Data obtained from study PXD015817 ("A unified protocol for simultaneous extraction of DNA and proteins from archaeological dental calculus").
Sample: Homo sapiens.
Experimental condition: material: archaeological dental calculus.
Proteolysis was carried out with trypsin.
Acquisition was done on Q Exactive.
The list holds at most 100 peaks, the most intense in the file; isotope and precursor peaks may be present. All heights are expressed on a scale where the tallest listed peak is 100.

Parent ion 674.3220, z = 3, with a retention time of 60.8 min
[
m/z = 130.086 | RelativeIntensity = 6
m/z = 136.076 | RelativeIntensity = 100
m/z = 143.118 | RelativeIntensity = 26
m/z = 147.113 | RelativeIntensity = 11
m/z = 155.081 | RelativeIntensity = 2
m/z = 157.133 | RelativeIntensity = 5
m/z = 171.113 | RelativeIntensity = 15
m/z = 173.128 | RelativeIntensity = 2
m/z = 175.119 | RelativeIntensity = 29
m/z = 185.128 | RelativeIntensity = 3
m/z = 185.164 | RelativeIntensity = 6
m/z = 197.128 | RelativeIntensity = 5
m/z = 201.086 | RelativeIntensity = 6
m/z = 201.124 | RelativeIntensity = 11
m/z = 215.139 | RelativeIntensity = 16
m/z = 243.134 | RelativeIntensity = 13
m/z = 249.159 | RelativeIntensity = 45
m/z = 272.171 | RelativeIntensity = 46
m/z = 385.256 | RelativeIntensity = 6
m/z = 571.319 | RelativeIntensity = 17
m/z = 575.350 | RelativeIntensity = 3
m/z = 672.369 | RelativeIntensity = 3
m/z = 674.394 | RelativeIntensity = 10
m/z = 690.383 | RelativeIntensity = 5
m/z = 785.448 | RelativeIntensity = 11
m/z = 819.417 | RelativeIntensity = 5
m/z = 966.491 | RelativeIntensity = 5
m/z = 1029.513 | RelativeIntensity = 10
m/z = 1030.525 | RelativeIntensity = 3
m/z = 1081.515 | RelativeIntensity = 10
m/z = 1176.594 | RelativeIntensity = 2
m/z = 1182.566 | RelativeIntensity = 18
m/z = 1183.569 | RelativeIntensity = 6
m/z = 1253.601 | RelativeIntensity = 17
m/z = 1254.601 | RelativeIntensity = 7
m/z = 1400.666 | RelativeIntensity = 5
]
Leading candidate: LYGSEAFATDFQ[Deamidated]DSAAAKK - 98%
Mods: deamidation on Q12 | Elemental formula: C90H133N21O32 | Calculated monoisotopic mass: 2019.9426 Da | Matched intensity: 51% | Protein: Alpha-1-antichymotrypsin (SERPINA3, P01011) | Taxon: Homo sapiens | Neutral mass: 2019.944 Da | Residues the ladder does not order: L1-A6, S14-K18
Matched peaks:
130.086 y1-NH3
136.076 imm(Y)
147.113 y1
201.086 internal-EA
249.159 a2
575.350 y6
672.369 y7-H2O
690.383 y7
819.417 y8
966.491 y9
1081.515 y10
1182.566 y11
1183.569 y11 M+1
1253.601 y12
1254.601 y12 M+1
1400.666 y13